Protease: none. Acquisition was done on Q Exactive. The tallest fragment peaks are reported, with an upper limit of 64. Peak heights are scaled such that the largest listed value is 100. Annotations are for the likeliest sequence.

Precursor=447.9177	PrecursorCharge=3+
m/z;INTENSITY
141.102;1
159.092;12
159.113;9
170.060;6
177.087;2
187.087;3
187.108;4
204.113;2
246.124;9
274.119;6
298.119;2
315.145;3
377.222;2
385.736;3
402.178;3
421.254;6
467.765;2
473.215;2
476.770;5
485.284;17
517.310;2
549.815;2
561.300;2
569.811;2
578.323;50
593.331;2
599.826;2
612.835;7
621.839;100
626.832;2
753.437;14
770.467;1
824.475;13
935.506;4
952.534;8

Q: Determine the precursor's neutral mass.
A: Neutral mass: 1340.731 Da; formula: (m/z − 1.00728) × 3.

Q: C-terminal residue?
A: Residue: glycine (G).

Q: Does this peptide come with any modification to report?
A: Nope.

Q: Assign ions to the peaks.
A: 177.087 = y2 | 517.310 = y5 | 770.467 = y7 | 385.736 = y7++ | 421.254 = y8++ | 485.284 = y9++ | 578.323 = y10++ | 621.839 = y11++ | 187.108 = b2 | 753.437 = y7-NH3 | 377.222 = y7-NH3++ | 824.475 = y8-NH3 | 952.534 = y9-NH3 | 476.770 = y9-NH3++ | 569.811 = y10-NH3++ | 612.835 = y11-H2O++ | 159.113 = a2 | 246.124 = int SW-CO | 274.119 = int SW | 315.145 = int WQ | 402.178 = int SWQ | 473.215 = int SWQA | 159.092 = immonium W

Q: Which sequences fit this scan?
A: VSWQAPRARITG
Confidence: near certain, 99%
Competing matches: none

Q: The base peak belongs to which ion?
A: It is y11++ at m/z 621.839: the last 11 residues (SWQAPRARITG), charge 2+.